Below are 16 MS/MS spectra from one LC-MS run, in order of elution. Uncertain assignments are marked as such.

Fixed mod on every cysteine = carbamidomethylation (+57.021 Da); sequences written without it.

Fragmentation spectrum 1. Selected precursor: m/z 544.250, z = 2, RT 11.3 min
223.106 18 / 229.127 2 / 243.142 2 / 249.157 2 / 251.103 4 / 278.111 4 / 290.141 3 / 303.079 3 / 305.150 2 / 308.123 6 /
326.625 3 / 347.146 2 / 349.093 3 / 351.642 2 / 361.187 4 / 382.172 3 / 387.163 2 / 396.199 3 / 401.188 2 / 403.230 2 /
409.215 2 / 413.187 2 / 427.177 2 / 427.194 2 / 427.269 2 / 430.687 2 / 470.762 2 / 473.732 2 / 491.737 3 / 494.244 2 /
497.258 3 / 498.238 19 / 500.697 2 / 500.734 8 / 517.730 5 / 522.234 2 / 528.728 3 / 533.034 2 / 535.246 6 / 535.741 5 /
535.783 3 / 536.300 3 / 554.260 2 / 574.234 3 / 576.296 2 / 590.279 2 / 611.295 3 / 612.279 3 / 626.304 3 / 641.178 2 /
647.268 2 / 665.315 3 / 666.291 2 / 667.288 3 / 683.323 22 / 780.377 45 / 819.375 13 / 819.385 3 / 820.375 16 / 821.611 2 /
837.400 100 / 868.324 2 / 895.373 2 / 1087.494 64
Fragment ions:
mz,ion
361.187,y3 +GQ[Deamidated]R
498.238,y4 +H
626.304,y5 +Q
683.323,y6 +G
780.377,y7 +P
837.400,y8 +G
500.734,y9^2+ +Y
251.103,b2 +SY
308.123,b3 +G
666.291,y6-17
382.172,y7-17^2+
820.375,y8-17
387.163,b4-18
895.373,b9-18
223.106,a2
535.246,prec-18^2+
535.741,prec-17^2+
1087.494,prec
Best candidate: SYGPGQHGQ[Deamidated]R
Match probability: 0.95
Backbone bonds with an ion: 7 of 9
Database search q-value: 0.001
Species: Caulobacter vibrioides

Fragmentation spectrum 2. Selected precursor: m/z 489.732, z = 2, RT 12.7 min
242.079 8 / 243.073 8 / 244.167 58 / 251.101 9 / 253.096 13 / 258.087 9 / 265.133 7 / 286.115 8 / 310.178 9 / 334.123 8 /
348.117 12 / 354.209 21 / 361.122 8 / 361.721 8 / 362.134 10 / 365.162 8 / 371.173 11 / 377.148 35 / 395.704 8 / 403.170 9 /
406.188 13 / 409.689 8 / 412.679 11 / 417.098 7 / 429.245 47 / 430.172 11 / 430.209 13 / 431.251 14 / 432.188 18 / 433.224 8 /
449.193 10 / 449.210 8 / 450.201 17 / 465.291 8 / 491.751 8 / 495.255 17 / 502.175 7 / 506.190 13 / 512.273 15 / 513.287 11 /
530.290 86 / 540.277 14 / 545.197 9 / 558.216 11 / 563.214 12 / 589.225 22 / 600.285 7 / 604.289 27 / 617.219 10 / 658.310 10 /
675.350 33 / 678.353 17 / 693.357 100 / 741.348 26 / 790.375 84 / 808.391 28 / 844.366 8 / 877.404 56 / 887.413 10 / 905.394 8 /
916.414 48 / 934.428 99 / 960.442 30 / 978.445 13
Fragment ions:
mz,ion
244.167,y2 +PK
429.245,y4 +GQ
530.290,y5 +T
693.357,y6 +Y
790.375,y7 +D[Dehydrated]
877.404,y8 +S
675.350,y6-18
589.225,b6-18
348.117,internal SD[Dehydrated]Y
362.134,internal D[Dehydrated]YT
450.201,internal YTGQ
Best candidate: TSD[Dehydrated]YTGQPK
Match probability: 0.55
Other possibilities: TS[Dehydrated]DYTGQPK 0.30; anything else 0.15
The peaks do not settle the modification site.
Species: Caulobacter vibrioides

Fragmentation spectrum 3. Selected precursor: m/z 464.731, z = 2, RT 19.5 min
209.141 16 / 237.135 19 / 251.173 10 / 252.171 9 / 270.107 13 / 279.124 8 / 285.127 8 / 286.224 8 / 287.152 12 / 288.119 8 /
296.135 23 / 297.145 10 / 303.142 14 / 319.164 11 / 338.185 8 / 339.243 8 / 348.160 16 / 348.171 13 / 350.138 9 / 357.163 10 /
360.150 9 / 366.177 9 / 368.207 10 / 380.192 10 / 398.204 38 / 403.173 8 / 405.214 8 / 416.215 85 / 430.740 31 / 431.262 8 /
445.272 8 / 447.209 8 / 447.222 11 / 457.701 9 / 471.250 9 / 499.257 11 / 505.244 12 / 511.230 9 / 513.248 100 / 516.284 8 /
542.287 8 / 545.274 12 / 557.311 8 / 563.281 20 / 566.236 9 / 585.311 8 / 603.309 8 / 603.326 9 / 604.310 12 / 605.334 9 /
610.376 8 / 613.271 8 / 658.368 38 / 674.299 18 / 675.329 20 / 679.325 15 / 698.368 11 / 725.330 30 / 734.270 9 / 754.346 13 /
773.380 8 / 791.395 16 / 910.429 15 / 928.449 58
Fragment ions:
mz,ion
319.164,y3 +DGK
416.215,y4 +P
563.281,y5 +F
791.395,y7 +VE
237.135,b2 +HV
366.177,b3 +E
513.248,b4 +F
725.330,b6 +PD
398.204,y4-18
545.274,y5-18
773.380,y7-18
348.171,b3-18
209.141,a2
338.185,a3
928.449,prec
270.107,internal PDG
Best candidate: HVEFPDGK
Match probability: 0.99
Backbone bonds with an ion: 6 of 7
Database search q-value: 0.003
Species: Caulobacter vibrioides

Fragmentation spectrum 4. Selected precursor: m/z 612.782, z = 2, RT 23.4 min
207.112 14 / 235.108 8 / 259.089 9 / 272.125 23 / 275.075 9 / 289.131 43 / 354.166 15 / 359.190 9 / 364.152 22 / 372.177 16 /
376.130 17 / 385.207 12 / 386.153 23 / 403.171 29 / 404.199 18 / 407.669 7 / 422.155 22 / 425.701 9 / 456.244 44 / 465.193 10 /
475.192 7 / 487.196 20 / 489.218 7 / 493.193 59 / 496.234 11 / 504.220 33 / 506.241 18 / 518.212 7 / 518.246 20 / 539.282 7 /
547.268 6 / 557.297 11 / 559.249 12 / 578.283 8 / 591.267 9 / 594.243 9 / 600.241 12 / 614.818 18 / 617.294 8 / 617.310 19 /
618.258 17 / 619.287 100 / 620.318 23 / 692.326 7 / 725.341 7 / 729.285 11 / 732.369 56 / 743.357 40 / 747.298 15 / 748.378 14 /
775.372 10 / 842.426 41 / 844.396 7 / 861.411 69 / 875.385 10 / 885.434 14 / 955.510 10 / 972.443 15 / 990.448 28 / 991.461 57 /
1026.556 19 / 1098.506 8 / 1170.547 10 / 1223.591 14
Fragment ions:
mz,ion
404.199,y3 +CKP
518.246,y4 +N
619.287,y5 +T
732.369,y6 +I
861.411,y7 +E
990.448,y8 +E
235.108,b2 +AY
364.152,b3 +E
493.193,b4 +E
844.396,y7-17
972.443,y8-18
207.112,a2
354.166,internal EEI-18
372.177,internal EEI
376.130,internal TNC
422.155,internal YEE
504.220,internal TNCK
Best candidate: AYEEITNCKP
Match probability: 0.99
Backbone bonds with an ion: 6 of 9
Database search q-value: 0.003
Species: Caulobacter vibrioides

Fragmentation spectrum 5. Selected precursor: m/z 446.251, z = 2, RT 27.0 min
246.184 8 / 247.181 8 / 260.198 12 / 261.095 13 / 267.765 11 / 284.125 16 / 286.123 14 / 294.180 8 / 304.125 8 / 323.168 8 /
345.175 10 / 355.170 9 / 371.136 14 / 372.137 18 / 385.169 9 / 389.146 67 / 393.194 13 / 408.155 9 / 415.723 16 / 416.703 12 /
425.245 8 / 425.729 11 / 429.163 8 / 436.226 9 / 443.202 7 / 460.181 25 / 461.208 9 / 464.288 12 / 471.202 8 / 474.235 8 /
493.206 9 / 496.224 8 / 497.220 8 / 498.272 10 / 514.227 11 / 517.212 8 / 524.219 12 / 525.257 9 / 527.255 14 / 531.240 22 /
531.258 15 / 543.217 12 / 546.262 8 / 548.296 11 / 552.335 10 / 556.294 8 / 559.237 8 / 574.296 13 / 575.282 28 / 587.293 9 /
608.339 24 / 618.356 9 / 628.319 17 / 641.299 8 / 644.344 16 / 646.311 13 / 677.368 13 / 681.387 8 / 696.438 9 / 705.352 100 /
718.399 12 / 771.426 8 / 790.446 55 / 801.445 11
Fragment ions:
mz,ion
246.184,y2 +VK
464.288,y4 +FA
608.339,y6 +GS
677.368,y7 +S[Dehydrated]
790.446,y8 +L
575.282,b6
646.311,b7 +A
323.168,b4-18
628.319,b7-18
Best candidate: TLS[Dehydrated]GSFAVK
Match probability: 0.85
Other possibilities: anything else 0.15
Backbone bonds with an ion: 6 of 8
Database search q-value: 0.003
Species: Caulobacter vibrioides

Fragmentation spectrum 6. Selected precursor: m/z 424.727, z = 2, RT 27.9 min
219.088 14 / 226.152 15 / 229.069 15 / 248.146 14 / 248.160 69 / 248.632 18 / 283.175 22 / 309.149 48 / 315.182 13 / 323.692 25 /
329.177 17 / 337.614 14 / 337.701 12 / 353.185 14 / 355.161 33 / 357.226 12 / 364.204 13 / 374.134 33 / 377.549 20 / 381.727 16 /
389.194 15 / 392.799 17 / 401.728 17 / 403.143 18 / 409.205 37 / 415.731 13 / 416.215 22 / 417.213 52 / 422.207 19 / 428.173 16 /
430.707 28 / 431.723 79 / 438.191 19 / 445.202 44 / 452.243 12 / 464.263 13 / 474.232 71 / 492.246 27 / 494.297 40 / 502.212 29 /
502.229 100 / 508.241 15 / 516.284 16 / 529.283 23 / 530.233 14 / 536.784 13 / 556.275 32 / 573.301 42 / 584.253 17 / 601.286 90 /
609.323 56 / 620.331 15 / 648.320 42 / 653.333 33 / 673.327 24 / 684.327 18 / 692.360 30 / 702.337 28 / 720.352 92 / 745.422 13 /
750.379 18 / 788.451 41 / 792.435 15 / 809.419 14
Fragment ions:
mz,ion
248.160,y2 +TK
494.297,y4 +FV
609.323,y5 +D
692.360,y6 +T[Dehydrated]
355.161,b4
502.229,b5 +F
684.327,b7-18
474.232,a5
416.215,prec-17^2+
Best candidate: GVT[Dehydrated]DFVTK
Match probability: 0.85
Other possibilities: anything else 0.15
Backbone bonds with an ion: 5 of 7
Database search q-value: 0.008
Species: Caulobacter vibrioides

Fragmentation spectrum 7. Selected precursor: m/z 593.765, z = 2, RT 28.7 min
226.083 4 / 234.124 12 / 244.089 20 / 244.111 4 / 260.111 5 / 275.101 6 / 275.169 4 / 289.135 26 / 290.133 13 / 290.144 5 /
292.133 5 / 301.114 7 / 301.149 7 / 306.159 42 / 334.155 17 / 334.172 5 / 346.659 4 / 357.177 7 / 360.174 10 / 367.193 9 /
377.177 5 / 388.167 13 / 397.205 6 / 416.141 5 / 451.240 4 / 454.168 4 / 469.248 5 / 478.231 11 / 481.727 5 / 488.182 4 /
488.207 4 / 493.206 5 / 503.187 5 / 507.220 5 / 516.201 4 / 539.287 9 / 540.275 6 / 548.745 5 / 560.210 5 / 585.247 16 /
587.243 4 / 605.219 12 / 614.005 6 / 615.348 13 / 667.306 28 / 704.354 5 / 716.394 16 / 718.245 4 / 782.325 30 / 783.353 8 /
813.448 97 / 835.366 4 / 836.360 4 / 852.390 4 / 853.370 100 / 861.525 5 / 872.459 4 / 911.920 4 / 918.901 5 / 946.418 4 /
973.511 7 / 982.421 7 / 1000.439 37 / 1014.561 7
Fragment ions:
mz,ion
367.193,y3 +YGK
667.306,y6 +GN[Deamidated]Q
782.325,y7 +D
853.370,y8 +A
1000.439,y9 +F
334.155,b2 +WF
478.231,y4-17
835.366,y8-18
982.421,y9-18
306.159,a2
585.247,prec-17^2+
301.114,internal GN[Deamidated]Q
416.141,internal DGN[Deamidated]Q
Best candidate: WFADGN[Deamidated]QYGK
Match probability: 0.75
Other possibilities: WFADGNQ[Deamidated]YGK 0.20
The peaks do not settle the modification site.
Species: Caulobacter vibrioides

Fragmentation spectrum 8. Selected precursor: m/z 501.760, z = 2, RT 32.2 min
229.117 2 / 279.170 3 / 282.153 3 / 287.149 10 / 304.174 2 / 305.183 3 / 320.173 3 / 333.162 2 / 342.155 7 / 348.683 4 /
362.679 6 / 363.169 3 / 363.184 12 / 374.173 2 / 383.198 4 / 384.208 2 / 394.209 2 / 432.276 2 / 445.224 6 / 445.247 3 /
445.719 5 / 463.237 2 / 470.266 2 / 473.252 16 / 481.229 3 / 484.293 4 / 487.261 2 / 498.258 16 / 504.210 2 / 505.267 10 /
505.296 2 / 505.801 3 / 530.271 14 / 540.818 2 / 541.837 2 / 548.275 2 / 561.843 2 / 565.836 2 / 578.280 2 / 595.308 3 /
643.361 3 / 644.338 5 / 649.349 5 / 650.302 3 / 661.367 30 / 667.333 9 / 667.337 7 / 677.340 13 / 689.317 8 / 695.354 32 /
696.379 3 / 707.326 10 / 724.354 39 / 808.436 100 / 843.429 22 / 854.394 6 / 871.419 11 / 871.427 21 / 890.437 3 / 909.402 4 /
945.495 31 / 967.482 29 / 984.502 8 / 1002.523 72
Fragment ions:
mz,ion
279.170,y2 +FL
505.267,y4 +PE
661.367,y5 +R
808.436,y6 +F
945.495,y7 +H
473.252,y7^2+
342.155,b3 +GHF
498.258,b4 +R
595.308,b5 +P
724.354,b6 +E
362.679,b6^2+
871.419,b7 +F
487.261,y4-18
643.361,y5-18
644.338,y5-17
481.229,b4-17
578.280,b5-17
707.326,b6-17
854.394,b7-17
470.266,a4
843.429,a7
304.174,internal FR
374.173,internal PEF
530.271,internal FRPE
Best candidate: GHFRPEFL
Match probability: 0.99
Backbone bonds with an ion: 7 of 7
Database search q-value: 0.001
Species: Caulobacter vibrioides

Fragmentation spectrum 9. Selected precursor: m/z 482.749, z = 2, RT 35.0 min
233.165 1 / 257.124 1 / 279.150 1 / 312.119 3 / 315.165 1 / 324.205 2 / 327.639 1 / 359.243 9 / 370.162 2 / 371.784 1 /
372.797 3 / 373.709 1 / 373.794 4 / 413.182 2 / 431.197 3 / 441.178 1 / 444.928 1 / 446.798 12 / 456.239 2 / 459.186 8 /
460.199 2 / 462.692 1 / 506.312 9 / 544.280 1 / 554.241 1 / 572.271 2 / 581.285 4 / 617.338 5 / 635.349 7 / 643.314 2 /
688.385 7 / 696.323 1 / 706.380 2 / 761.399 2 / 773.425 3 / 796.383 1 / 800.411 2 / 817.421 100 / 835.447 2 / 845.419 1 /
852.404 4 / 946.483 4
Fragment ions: none
Best candidate: unidentified

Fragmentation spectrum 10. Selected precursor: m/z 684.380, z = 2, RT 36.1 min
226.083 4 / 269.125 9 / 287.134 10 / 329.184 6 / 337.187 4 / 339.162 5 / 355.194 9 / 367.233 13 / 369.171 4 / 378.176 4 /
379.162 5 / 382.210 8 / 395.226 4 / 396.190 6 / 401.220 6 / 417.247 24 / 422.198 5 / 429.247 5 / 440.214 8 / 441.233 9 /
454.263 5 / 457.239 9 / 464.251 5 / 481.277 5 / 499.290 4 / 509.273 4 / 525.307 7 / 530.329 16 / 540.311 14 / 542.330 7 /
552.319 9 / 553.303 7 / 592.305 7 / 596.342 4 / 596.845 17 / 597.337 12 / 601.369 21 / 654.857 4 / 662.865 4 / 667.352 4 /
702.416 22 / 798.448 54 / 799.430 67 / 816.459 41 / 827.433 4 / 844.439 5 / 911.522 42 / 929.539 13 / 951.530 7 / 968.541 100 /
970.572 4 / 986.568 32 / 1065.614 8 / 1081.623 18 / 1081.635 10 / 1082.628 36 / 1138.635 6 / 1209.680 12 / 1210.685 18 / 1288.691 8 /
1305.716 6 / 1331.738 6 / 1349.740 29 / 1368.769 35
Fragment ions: none
Best candidate: no confident match

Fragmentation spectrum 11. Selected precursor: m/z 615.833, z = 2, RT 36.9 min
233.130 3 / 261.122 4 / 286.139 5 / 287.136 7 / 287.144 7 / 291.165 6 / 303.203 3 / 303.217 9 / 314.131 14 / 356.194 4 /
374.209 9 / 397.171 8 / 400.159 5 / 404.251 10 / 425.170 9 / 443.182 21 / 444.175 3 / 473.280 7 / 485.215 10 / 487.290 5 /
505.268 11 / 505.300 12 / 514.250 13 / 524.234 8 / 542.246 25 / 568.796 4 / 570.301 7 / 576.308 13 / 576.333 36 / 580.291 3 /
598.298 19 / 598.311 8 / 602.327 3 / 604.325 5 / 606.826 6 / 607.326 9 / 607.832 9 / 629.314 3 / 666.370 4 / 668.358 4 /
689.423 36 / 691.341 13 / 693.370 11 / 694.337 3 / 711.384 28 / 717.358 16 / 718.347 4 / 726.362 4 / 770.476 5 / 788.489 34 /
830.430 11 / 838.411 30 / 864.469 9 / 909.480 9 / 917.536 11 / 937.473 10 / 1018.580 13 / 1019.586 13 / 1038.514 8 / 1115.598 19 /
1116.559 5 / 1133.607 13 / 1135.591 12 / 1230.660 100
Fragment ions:
mz,ion
291.165,y3 +GSK
404.251,y4 +L
505.300,y5 +T
576.333,y6 +A
689.423,y7 +I
788.489,y8 +V
917.536,y9 +E
1018.580,y10 +T
1133.607,y11 +D
314.131,b3 +PDT
443.182,b4 +E
542.246,b5 +V
726.362,b7 +IA
487.290,y5-18
770.476,y8-18
1115.598,y11-18
1116.559,y11-17
425.170,b4-18
524.234,b5-18
286.139,a3
514.250,a5
606.826,prec-18^2+
607.326,prec-17^2+
1230.660,prec
607.832,prec-17^2+ iso1
1019.586,y10 iso1
Best candidate: PDTEVIATLGSK
Match probability: 0.99
Backbone bonds with an ion: 9 of 11
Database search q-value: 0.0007
Species: Caulobacter vibrioides

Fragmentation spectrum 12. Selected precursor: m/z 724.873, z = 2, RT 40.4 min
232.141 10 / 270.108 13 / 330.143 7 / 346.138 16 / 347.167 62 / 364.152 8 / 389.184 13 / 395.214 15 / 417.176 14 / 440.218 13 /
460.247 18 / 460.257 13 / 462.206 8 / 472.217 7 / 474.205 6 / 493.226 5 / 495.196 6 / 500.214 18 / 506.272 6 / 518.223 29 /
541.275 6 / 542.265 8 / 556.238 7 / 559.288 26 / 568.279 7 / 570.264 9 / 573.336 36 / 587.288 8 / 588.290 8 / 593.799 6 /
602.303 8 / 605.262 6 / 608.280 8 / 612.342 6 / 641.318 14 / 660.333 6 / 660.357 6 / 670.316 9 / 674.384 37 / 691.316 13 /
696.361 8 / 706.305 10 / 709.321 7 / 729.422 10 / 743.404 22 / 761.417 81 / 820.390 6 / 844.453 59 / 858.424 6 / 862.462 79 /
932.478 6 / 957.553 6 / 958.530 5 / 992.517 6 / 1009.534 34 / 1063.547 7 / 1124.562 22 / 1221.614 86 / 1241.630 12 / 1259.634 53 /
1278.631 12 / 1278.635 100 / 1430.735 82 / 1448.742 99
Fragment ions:
mz,ion
232.141,y2 +GR
347.167,y3 +N[Deamidated]
460.247,y4 +L
573.336,y5 +L
674.384,y6 +T
761.417,y7 +S
862.462,y8 +T
1009.534,y9 +F
1124.562,y10 +D
1221.614,y11 +P
1278.631,y12 +G
696.361,y13^2+ +L
440.218,b5
587.288,b6 +F
330.143,y3-17
743.404,y7-18
844.453,y8-18
992.517,y9-17
602.303,y11-18^2+
670.316,b7-18
559.288,a6
1448.742,prec
270.108,internal GPD
346.138,internal DFT-18
364.152,internal DFT
417.176,internal GPDF
Best candidate: GLGPDFTSTLLN[Deamidated]GR
Match probability: 0.98
Backbone bonds with an ion: 12 of 13
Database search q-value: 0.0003
Species: Caulobacter vibrioides

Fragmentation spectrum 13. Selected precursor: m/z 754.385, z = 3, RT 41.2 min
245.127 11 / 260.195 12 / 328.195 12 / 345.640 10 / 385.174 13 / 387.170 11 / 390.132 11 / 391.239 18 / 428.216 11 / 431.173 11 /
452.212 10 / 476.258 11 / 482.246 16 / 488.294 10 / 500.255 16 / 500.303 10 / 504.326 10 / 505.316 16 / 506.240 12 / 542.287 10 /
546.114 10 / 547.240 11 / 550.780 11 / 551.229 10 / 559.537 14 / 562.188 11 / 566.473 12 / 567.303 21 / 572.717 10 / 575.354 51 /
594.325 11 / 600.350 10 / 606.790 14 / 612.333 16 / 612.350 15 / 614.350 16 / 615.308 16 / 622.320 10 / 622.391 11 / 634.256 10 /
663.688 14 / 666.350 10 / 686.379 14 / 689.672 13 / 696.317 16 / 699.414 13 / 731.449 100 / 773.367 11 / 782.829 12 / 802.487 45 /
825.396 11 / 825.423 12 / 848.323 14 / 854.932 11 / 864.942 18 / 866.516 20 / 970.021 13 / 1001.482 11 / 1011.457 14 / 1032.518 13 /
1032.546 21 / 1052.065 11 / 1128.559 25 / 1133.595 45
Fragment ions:
mz,ion
260.195,y2 +IK
391.239,y3 +M
504.326,y4 +L
575.354,y5 +A
731.449,y7 +GV
802.487,y8 +A
1032.546,y10 +DD
1133.595,y11 +T
567.303,y11^2+
825.396,y17^2+
428.216,b5
612.333,b7 +AI
1128.559,b13
1001.482,y21-18^2+
594.325,b7-18
Best candidate: ALGGEAIAN[Deamidated]GSSVTDDAGVALMIK
Match probability: 0.80
Other possibilities: anything else 0.20

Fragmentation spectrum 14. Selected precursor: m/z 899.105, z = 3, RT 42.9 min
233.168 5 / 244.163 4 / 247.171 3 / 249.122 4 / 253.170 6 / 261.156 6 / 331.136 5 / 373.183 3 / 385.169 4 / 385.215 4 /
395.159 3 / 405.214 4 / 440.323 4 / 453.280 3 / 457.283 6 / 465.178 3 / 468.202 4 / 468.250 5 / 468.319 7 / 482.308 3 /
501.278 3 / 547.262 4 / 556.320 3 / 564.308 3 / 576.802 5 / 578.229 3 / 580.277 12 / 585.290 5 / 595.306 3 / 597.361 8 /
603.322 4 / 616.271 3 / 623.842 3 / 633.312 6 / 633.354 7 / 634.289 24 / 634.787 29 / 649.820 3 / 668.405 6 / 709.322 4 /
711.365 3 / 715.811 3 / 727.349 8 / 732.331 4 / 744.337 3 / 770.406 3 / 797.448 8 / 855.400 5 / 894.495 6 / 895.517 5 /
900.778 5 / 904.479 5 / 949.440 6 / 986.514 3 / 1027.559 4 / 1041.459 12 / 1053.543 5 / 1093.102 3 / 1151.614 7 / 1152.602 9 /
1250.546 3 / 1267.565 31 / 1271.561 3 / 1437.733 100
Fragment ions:
mz,ion
580.277,y4
727.349,y5 +F
855.400,y7 +GA
1041.459,y9 +GE
1267.565,y11 +PE
634.289,y11^2+
715.811,y12^2+ +Y
949.440,y16^2+
468.319,b5
597.361,b6 +E
668.405,b7 +A
797.448,b8 +E
894.495,b9 +P
1151.614,b11 +EQ
709.322,y5-18
1250.546,y11-17
440.323,a5
405.214,internal QLY
468.250,internal PEQL
634.787,y11^2+ iso1
Best candidate: LVALAEAEPEQLYPEGEGAFEFER as its M+1 isotope
Match probability: 0.99
Backbone bonds with an ion: 12 of 23
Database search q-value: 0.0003
Species: Caulobacter vibrioides

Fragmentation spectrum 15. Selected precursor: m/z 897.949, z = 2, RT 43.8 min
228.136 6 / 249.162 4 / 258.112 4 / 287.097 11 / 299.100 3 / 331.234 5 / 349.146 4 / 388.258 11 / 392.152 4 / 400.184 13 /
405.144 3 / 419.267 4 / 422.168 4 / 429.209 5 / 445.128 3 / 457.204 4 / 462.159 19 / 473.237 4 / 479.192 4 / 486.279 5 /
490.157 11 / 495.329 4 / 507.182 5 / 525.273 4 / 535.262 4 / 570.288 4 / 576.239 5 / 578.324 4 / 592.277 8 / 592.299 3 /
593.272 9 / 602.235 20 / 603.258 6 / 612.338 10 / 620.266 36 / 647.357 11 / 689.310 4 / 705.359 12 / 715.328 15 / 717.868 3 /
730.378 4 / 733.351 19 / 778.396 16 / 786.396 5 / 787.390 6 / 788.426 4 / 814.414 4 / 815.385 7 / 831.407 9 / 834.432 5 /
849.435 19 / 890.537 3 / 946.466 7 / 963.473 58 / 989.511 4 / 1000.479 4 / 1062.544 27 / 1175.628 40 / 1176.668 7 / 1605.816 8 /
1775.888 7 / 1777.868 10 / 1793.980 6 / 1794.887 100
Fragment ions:
mz,ion
331.234,y3 +LAK
388.258,y4 +G
647.357,y6 +CV
778.396,y7 +M
849.435,y8 +A
963.473,y9 +N
1062.544,y10 +V
1175.628,y11 +L
507.182,b5
620.266,b6 +I
733.351,b7 +L
946.466,b9 +VN
490.157,b5-17
814.414,b8-18
815.385,b8-17
1000.479,b10-17
479.192,a5
592.277,a6
705.359,a7
1794.887,prec
228.136,internal NI
287.097,internal N[Deamidated]GN
400.184,internal N[Deamidated]GNI
Best candidate: GYN[Deamidated]GNILVNAMCVGLAK
Match probability: 0.70
Other possibilities: GYNGN[Deamidated]ILVNAMCVGLAK 0.30
The peaks do not settle the modification site.
Species: Caulobacter vibrioides

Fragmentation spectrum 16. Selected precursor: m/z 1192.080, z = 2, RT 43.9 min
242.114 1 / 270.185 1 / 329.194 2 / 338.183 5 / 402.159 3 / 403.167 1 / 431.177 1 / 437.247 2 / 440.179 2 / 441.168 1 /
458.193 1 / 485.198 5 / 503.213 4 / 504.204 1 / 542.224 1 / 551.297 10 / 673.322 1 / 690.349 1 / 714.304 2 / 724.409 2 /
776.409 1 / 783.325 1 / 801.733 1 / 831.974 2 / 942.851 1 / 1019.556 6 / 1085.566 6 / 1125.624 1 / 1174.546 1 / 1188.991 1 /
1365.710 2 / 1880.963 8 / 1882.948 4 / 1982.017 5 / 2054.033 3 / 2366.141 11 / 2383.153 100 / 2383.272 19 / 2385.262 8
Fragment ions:
mz,ion
338.183,y2 +YR
437.247,y3 +V
551.297,y4 +N
1125.624,y9
1880.963,y16
1982.017,y17 +T
402.159,b5
503.213,b6 +T
714.304,b8 +PN
485.198,b6-18
783.325,b9-18
2383.153,prec
542.224,internal PNSQD
Best candidate: SGADATPNSQDTINSFLINVYR
Match probability: 0.90
Backbone bonds with an ion: 7 of 21
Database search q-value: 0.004
Species: Caulobacter vibrioides

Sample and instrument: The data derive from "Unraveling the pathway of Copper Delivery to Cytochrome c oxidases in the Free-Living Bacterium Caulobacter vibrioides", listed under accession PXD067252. Origin (species): Caulobacter vibrioides NA1000. Sample conditions: strain: NA1000; material: whole cells. The peptides result from digestion with trypsin. Mass spectrometer used: timsTOF Pro.